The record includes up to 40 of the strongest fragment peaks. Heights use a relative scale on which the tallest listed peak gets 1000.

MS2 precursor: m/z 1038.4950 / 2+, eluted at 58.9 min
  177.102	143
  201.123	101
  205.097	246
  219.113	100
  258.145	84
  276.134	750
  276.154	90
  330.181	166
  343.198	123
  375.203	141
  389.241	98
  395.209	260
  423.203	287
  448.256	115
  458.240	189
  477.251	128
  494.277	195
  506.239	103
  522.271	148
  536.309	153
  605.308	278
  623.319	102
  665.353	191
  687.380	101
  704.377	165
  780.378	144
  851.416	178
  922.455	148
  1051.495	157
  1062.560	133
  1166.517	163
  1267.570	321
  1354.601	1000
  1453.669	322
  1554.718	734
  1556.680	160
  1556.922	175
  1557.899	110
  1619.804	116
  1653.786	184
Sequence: GFAFVTVSTDEAADEFIEK, 99%
Molecular formula: C94H138N20O33; Share of listed intensity explained: 78%; Cleavages seen: 16 of 18; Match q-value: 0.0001; From protein: RNA-binding protein (slr0193, Q55765); Organism: Synechocystis sp.; Residues whose order the peaks leave open: G1-F2, E18-K19
Fragment ions:
- 276.15: y(2)
- 389.24: y(3)
- 536.31: y(4)
- 665.35: y(5)
- 780.38: y(6)
- 851.42: y(7)
- 922.46: y(8)
- 1051.50: y(9)
- 1166.52: y(10)
- 1267.57: y(11)
- 1354.60: y(12)
- 1453.67: y(13)
- 1554.72: y(14)
- 1653.79: y(15)
- 205.10: b(2)
- 276.13: b(3)
- 423.20: b(4)
- 522.27: b(5)
- 623.32: b(6)
- 258.15: y(2)-H2O
- 605.31: b(6)-H2O
- 704.38: b(7)-H2O
- 177.10: a(2)
- 395.21: a(4)
- 494.28: a(5)
- 219.11: int. FA
Apparently also in the isolation window: ISAAINSEQVFDIAAQEIR, 2+, precursor 1038.04. Ions: b(2) 201.12, b(4) 343.20, y(6) 687.38, y(9) 1062.56, y(14) 1619.80

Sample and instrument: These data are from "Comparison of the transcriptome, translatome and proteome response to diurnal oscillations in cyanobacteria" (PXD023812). Sample origin: Synechocystis sp. PCC 6803 substr. GT-I. Sample conditions: strain: PCC 6803 substrain GT-I; material: cells; medium: BG-11; setting: turbidostat photobioreactor, artificial day-night light regime, 7% CO2. The digesting enzyme was trypsin. Fragmentation was carried out by HCD, with Q Exactive HF as the instrument.